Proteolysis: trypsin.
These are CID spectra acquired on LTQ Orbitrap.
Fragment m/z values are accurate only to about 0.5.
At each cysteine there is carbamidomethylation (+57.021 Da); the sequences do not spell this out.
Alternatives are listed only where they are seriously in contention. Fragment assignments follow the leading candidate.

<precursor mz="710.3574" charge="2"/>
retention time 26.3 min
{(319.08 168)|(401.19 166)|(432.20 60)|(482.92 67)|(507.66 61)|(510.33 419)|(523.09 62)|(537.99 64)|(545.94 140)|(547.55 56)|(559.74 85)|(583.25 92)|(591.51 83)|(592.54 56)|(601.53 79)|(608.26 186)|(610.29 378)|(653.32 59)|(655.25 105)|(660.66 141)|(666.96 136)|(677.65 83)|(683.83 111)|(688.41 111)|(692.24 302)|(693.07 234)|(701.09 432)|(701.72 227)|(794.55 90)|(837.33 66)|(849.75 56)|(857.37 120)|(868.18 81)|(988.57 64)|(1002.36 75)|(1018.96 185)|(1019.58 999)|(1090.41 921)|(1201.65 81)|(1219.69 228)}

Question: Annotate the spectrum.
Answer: 319.08 (y3) | 401.19 (b4) | 432.20 (y4) | 510.33 (y9^2+) | 545.94 (y10^2+) | 601.53 (y11-H2O^2+) | 608.26 (b6-H2O) | 610.29 (y11^2+) | 666.96 (y12^2+) | 701.09 (precursor-H2O^2+) | 794.55 (y7) | 988.57 (b9) | 1002.36 (y9-NH3) | 1019.58 (y9) | 1090.41 (y10) | 1201.65 (y11-H2O) | 1219.69 (y11)

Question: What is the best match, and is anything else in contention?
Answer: SIEAPQNTFIDGK (prob. 99%)

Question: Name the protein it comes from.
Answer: Adherence protein, chitin-binding domain (lp_1697, F9UP60), residues 69 to 81.

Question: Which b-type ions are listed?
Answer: b4 and b9.

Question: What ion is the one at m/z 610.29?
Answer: That peak, m/z 610.29, is y11^2+: the last 11 residues (EAPQNTFIDGK), charge 2+.

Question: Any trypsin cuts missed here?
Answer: No missed cleavages.